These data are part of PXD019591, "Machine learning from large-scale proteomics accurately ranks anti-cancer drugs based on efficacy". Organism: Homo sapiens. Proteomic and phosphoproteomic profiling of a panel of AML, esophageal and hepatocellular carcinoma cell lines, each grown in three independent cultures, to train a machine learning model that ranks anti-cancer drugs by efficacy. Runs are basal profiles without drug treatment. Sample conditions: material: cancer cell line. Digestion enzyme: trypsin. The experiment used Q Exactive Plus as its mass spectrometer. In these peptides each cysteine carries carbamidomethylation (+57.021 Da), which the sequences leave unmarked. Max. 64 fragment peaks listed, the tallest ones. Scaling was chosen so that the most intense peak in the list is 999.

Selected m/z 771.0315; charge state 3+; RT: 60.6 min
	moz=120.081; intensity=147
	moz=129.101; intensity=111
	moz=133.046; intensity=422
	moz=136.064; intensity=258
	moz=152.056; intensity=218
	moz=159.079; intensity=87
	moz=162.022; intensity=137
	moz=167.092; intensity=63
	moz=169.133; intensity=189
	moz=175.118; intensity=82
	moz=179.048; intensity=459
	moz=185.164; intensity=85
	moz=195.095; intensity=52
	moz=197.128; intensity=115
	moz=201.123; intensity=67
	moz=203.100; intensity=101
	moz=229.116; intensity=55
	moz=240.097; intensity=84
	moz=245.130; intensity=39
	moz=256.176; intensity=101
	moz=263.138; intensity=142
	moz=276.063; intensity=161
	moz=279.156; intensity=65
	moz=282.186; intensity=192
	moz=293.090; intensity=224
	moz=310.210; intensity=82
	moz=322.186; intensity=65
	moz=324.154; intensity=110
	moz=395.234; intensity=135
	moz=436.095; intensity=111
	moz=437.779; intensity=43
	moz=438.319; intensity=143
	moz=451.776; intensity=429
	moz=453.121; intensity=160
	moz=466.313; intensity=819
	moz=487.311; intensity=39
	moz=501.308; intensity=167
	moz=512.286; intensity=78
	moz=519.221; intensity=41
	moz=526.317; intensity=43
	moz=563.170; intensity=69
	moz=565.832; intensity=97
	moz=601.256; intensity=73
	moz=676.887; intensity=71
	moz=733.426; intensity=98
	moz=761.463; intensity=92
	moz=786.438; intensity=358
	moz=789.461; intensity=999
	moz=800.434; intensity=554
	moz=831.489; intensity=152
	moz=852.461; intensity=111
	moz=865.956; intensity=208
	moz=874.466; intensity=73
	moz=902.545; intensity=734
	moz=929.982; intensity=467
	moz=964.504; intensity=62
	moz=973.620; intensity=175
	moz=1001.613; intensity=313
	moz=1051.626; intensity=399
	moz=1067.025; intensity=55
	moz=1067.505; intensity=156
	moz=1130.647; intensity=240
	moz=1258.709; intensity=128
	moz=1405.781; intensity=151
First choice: RVPLPPELVEQFGHMQCNC
ID confidence: near certain
Modified residues: only the fixed ones
Matched intensity: 68%
Bonds covered: 14 of 18
Organism: Homo sapiens
Measured neutral mass: 2310.073 Da
Order not shown by the fragments: R1-V2, P3-L4, P6-E7, G13-H14
Assigned peaks:
	moz=120.081; intensity=147; assignment=b2-NH3++
	moz=129.101; intensity=111; assignment=none
	moz=133.046; intensity=422; assignment=none
	moz=136.064; intensity=258; assignment=none
	moz=152.056; intensity=218; assignment=none
	moz=159.079; intensity=87; assignment=none
	moz=162.022; intensity=137; assignment=none
	moz=167.092; intensity=63; assignment=none
	moz=169.133; intensity=189; assignment=internal VP-CO
	moz=175.118; intensity=82; assignment=none
	moz=179.048; intensity=459; assignment=y1+
	moz=185.164; intensity=85; assignment=none
	moz=195.095; intensity=52; assignment=none
	moz=197.128; intensity=115; assignment=internal VP
	moz=201.123; intensity=67; assignment=internal VE-CO
	moz=203.100; intensity=101; assignment=none
	moz=229.116; intensity=55; assignment=internal VE
	moz=240.097; intensity=84; assignment=none
	moz=245.130; intensity=39; assignment=none
	moz=256.176; intensity=101; assignment=b2+
	moz=263.138; intensity=142; assignment=none
	moz=276.063; intensity=161; assignment=y2-NH3+
	moz=279.156; intensity=65; assignment=none
	moz=282.186; intensity=192; assignment=b5++
	moz=293.090; intensity=224; assignment=y2+
	moz=310.210; intensity=82; assignment=internal VPL
	moz=322.186; intensity=65; assignment=none
	moz=324.154; intensity=110; assignment=internal PPE
	moz=395.234; intensity=135; assignment=b7++
	moz=436.095; intensity=111; assignment=y3-NH3+
	moz=437.779; intensity=43; assignment=none
	moz=438.319; intensity=143; assignment=a4+
	moz=451.776; intensity=429; assignment=b8++
	moz=453.121; intensity=160; assignment=y3+
	moz=466.313; intensity=819; assignment=b4+
	moz=487.311; intensity=39; assignment=none
	moz=501.308; intensity=167; assignment=b9++
	moz=512.286; intensity=78; assignment=none
	moz=519.221; intensity=41; assignment=none
	moz=526.317; intensity=43; assignment=none
	moz=563.170; intensity=69; assignment=y4-H2O+
	moz=565.832; intensity=97; assignment=b10++
	moz=601.256; intensity=73; assignment=none
	moz=676.887; intensity=71; assignment=none
	moz=733.426; intensity=98; assignment=none
	moz=761.463; intensity=92; assignment=a7+
	moz=786.438; intensity=358; assignment=none
	moz=789.461; intensity=999; assignment=b7+
	moz=800.434; intensity=554; assignment=b14++
	moz=831.489; intensity=152; assignment=none
	moz=852.461; intensity=111; assignment=none
	moz=865.956; intensity=208; assignment=b15++
	moz=874.466; intensity=73; assignment=none
	moz=902.545; intensity=734; assignment=b8+
	moz=929.982; intensity=467; assignment=b16++
	moz=964.504; intensity=62; assignment=none
	moz=973.620; intensity=175; assignment=a9+
	moz=1001.613; intensity=313; assignment=b9+
	moz=1051.626; intensity=399; assignment=none
	moz=1067.025; intensity=55; assignment=b18++
	moz=1067.505; intensity=156; assignment=none
	moz=1130.647; intensity=240; assignment=b10+
	moz=1258.709; intensity=128; assignment=b11+
	moz=1405.781; intensity=151; assignment=b12+